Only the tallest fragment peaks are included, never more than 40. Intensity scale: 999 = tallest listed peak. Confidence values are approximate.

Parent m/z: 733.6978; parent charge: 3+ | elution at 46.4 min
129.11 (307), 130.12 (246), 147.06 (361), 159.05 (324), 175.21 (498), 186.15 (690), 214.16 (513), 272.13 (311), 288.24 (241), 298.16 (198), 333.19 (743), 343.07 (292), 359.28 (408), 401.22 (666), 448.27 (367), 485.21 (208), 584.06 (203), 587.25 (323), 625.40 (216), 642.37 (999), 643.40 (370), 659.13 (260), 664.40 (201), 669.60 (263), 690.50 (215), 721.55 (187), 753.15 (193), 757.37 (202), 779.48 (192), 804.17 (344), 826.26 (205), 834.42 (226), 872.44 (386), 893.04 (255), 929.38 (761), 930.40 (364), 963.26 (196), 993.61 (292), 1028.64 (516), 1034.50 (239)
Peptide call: NVELHEAAVAHVGDDPADAIR, 0.99
Chemical formula: C93H147N29O33 | Calculated mass: 2198.0716 Da | Cleavages seen: 11 of 20 | Protein match: ABC-type quaternary amine transporter (MSMEG_2926, A0QWF7) | Precursor neutral mass: 2198.072 Da | Residues the ladder does not order: N1-V2, L4-H5, E6-H11, P16-D18
Identified fragments:
175.21  y1
186.15  a2
214.16  b2
288.24  y2
343.07  b3
359.28  y3
625.40  y6-NH3
642.37  y6
643.40  y6 isotope
664.40  b13^2
757.37  y7
779.48  b15^2
804.17  y16^2
872.44  y8
929.38  y9
930.40  y9 isotope
993.61  y19^2
1028.64  y10

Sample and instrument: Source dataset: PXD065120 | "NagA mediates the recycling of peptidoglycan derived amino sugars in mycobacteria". The sample comes from Mycolicibacterium smegmatis. Experimental condition: material: whole cells; medium: Middlebrook 7H9; time: mid-exponential phase (OD600 0.8); genotype: wild type. Protein cleavage by trypsin. The instrument used was Orbitrap Fusion. Expect fragment mass errors of up to 0.5 m/z.